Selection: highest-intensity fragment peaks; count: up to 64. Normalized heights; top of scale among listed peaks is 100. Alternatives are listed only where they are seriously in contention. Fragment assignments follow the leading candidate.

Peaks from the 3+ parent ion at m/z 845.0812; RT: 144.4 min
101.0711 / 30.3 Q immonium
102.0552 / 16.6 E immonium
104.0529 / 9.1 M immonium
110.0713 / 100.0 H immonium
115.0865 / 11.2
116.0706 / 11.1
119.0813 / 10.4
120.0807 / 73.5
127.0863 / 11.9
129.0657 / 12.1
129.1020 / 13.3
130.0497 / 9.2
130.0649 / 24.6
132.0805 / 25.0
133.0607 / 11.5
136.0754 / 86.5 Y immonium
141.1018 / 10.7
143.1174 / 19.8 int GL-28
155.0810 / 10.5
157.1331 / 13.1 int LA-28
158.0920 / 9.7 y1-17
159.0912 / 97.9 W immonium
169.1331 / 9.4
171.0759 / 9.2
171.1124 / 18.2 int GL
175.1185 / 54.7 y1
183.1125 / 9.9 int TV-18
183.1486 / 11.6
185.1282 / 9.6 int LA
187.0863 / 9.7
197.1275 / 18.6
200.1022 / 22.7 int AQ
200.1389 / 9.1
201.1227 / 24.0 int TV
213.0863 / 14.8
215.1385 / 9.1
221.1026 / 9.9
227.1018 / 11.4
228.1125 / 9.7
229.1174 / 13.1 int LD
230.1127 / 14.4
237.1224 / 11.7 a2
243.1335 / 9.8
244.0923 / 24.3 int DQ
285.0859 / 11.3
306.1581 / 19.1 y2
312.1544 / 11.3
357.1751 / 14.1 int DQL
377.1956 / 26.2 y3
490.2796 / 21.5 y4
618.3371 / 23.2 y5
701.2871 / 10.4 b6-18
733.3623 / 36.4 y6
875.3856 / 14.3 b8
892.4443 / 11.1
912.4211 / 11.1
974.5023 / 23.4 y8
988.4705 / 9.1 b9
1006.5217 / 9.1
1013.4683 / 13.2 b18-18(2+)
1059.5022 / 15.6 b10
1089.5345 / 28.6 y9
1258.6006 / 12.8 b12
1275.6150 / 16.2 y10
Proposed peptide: YTEHSTVGLAQAWDQLDQLAMR, 0.90
Elemental formula: C110H169N31O36S
Bonds covered: 12 of 21
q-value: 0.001
Source protein: BMA-SPC-1 (Bma-spc-1, A0A0H5S2L4)
Protein's organism: Brugia malayi
Measured neutral mass: 2532.222 Da
Stretches of unproven order: Y1-G8, Q11-A12, Q15-L16

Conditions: Source organism: Brugia malayi. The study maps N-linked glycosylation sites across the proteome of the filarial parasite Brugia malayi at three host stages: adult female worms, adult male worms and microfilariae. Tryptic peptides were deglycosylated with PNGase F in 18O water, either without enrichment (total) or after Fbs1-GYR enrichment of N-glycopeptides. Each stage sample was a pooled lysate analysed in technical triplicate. Sample conditions: material: microfilariae; time: microfilariae; treatment: PNGase F deglycosylation in 18O water; extract: total tryptic peptides (no enrichment). Enzyme: trypsin. How were the spectra acquired? On Q Exactive, using HCD.